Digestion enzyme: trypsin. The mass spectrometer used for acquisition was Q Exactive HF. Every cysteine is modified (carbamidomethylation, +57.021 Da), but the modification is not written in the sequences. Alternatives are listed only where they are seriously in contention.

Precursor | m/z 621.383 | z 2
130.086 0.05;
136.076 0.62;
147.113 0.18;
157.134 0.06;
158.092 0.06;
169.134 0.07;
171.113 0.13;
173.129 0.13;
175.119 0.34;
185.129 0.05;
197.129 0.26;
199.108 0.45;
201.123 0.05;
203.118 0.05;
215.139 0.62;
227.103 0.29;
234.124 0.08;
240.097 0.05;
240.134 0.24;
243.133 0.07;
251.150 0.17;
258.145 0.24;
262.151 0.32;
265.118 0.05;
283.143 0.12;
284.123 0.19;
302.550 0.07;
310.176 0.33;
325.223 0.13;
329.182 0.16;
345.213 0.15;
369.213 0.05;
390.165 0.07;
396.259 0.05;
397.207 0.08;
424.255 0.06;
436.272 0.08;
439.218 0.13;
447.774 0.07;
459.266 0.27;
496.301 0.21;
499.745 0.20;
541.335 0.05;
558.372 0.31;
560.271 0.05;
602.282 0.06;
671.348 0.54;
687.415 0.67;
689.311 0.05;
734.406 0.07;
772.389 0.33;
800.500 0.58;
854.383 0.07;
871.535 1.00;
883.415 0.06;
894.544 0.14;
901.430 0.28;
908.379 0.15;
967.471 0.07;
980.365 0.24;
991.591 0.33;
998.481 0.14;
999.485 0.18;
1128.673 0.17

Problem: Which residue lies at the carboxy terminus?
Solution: R, arginine.

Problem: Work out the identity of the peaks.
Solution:
- 158.092: y1-NH3
- 171.113: b2
- 175.119: y1
- 240.134: b3-H2O
- 258.145: b3
- 329.182: internal-GSIA
- 424.255: b5-H2O
- 436.272: y8 2+
- 558.372: y5
- 687.415: y6
- 800.500: y7
- 871.535: y8
- 1128.673: y11

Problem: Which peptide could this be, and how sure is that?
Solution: LGSIAIEAALKR
Probability correct: 0.99